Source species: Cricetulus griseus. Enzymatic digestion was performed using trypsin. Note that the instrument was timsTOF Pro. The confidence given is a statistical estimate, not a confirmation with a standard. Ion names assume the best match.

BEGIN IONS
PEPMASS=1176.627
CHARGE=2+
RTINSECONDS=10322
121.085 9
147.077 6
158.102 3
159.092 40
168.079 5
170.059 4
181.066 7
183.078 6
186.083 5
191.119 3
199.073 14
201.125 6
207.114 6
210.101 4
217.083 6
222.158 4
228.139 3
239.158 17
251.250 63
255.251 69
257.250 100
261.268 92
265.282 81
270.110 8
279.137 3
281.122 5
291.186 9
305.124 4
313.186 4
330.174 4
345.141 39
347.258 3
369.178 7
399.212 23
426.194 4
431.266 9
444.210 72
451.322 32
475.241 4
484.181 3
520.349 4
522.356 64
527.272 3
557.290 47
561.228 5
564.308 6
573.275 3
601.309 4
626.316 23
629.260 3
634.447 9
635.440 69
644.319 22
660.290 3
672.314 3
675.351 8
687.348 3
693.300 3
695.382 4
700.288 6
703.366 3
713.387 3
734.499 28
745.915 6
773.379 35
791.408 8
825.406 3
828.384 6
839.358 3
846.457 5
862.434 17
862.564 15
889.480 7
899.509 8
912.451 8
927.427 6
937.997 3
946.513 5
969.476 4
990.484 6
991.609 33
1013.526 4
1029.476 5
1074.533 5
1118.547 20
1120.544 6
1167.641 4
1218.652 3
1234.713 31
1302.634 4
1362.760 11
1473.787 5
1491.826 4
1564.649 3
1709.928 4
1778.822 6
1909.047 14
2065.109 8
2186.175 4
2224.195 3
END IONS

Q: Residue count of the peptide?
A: Peptide length = 19 residues.

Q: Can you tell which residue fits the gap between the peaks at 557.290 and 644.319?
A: Gap 87.029: serine (S), residue mass 87.032.

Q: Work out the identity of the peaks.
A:
451.32	y1 +K[TMTpro]
522.36	y2 +A
635.44	y3 +L
734.50	y4 +V
862.56	y5 +Q
991.61	y6 +E
1234.71	y8 +GW
1362.76	y9 +Q
745.92	y10^2 +Q
1909.05	y14
2065.11	y16 +GV
217.08	b2 +[Acetyl]-SS
345.14	b4 +AG
444.21	b5 +V
557.29	b6 +L
644.32	b7 +S
791.41	b8 +F
862.43	b9 +A
990.48	b10 +Q
1118.55	b11 +Q
1473.79	y10-17
846.46	y12-17^2
889.48	y13-18^2
946.51	y14-17^2
199.07	b2-18
270.11	b3-18
426.19	b5-18
626.32	b7-18
773.38	b8-18
1167.64	parent-18^2
201.13	int(LS)
159.09	immonium W

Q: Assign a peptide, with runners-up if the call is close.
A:
1. [Acetyl]-SSAGVLSFAQQGWEQVLAK[TMTpro] (confidence 99%)

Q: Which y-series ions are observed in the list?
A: y1, y2, y3, y4, y5, y6, y8, y9, y10, y14 and y16.

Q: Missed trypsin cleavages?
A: None.